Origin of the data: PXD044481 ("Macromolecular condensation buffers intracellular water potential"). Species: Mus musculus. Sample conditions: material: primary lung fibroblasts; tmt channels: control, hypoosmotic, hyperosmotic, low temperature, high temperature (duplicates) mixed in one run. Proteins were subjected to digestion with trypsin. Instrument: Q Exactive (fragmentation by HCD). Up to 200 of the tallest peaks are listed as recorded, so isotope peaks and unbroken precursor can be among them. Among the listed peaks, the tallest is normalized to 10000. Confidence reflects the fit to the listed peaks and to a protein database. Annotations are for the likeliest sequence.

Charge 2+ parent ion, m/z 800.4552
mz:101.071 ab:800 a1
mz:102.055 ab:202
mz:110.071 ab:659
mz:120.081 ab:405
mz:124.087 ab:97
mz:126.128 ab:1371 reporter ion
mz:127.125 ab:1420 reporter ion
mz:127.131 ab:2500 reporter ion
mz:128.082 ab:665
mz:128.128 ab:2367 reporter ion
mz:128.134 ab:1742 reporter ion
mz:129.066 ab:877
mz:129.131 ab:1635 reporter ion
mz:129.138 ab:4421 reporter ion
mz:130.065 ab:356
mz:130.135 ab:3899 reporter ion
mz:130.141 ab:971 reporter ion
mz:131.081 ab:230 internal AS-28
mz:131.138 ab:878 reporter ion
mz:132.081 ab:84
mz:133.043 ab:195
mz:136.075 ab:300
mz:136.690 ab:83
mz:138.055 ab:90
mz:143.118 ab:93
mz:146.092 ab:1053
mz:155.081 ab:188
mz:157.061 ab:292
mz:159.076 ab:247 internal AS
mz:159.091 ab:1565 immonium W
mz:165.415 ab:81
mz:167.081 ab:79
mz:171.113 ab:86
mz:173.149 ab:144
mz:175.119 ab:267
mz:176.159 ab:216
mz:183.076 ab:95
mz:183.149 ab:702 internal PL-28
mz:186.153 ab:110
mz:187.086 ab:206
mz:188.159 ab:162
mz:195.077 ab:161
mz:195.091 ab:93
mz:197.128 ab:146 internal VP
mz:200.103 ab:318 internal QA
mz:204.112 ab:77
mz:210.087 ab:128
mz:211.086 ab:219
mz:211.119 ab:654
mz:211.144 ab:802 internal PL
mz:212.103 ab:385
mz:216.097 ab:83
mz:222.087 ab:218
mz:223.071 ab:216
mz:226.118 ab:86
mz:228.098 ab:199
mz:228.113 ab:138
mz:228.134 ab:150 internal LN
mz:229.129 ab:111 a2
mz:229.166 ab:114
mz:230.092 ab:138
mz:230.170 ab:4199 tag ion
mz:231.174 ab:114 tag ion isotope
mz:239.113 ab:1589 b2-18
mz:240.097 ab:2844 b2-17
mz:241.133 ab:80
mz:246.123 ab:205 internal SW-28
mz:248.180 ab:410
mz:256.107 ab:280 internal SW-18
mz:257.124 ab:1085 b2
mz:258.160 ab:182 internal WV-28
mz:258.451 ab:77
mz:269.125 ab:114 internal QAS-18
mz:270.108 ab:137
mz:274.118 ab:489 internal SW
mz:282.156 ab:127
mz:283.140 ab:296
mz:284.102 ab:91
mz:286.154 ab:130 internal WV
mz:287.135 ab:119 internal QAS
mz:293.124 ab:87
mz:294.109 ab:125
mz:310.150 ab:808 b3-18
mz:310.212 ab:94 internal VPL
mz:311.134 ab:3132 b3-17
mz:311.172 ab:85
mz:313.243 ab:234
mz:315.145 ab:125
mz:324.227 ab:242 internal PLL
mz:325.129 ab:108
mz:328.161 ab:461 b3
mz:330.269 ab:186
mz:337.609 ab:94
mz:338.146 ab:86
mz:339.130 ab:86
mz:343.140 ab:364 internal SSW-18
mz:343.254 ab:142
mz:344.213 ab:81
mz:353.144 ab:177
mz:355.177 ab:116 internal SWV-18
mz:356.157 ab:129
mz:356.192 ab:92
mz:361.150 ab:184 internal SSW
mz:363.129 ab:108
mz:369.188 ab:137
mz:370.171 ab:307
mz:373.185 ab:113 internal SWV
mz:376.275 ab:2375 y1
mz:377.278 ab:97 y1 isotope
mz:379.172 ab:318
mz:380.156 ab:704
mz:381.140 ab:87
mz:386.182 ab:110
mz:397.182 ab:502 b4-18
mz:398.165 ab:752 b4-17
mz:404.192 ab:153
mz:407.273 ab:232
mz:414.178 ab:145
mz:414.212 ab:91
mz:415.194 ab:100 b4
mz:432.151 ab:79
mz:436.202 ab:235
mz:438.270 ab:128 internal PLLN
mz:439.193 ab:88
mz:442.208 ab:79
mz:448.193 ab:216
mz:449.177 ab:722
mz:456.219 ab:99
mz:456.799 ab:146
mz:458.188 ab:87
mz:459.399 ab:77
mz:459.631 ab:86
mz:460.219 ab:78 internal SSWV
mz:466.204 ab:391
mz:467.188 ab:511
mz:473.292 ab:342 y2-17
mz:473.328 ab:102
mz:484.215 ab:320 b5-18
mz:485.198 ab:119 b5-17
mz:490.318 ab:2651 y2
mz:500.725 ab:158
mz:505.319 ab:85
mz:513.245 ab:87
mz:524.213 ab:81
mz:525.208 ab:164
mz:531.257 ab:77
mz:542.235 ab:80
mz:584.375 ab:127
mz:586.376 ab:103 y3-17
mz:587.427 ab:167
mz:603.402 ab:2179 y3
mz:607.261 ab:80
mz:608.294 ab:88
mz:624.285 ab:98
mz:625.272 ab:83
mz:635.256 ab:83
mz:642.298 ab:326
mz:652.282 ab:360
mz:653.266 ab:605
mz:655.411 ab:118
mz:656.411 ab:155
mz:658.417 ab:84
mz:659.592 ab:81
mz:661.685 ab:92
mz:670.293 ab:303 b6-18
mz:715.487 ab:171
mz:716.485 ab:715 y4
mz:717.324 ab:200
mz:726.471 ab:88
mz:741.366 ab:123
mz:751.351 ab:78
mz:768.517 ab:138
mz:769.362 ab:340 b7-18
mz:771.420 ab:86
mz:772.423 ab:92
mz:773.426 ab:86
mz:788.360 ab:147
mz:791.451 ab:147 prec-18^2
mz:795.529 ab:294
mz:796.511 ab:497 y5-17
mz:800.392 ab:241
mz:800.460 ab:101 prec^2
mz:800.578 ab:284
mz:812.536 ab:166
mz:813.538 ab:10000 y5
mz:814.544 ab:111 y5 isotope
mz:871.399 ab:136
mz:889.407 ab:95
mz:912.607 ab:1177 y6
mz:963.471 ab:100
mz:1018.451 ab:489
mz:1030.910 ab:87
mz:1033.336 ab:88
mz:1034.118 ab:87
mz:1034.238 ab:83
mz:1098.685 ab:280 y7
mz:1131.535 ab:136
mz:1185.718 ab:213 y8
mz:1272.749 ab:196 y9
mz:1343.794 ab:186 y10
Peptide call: QQASSWVPLLNK[TMT6plex]
Confidence: 99%
Runners-up: none
Chemical formula: C70[13C]4H119N18[15N]O20
Error: -1.6 ppm
Bonds covered: 10 of 11
Taxon: Mus musculus
Residues the ladder does not order: none